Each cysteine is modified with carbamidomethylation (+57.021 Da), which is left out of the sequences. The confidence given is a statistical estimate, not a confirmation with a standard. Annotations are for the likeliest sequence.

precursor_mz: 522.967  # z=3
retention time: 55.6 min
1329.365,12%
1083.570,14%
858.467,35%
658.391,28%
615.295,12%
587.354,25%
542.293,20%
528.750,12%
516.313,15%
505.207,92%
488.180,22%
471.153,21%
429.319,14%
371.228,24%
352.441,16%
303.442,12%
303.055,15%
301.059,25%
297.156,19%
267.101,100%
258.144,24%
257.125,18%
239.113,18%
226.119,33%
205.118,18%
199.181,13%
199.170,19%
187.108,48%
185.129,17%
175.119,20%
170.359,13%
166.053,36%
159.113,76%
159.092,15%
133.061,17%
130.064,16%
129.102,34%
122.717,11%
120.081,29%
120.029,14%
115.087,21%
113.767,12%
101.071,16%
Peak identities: y_1 175.119 | y_4 516.313 | y_5 587.354 | y_6 658.391 | y_8 858.467 | y_10 1083.570 | y_10++ 542.293 | b_2 187.108 | b_3 258.144 | b_4 371.228 | a_2 159.113 | int. PQA 297.156 | imm Q 101.071
First choice: SVALIPQAEAAVIER
Confidence in the match: 99%
Modified residues: none
Calculated mass: 1565.8777 Da
Cleavages seen: 9 of 14
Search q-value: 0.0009
Protein: Uncharacterized protein Rv1488 (Rv1488, P9WPR9)
Residues: 25-39
Precursor neutral mass: 1565.879 Da
Stretches of unproven order: S1-V2, P6-Q7, A8-E9, V12-E14

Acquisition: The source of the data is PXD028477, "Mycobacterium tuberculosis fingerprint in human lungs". The study's record names Homo sapiens and Mycobacterium tuberculosis H37Rv. Experimental condition: material: exhaled breath condensate; extract: total protein, trypsin digest. The protease used was trypsin. The instrument in this experiment was Q Exactive HF-X.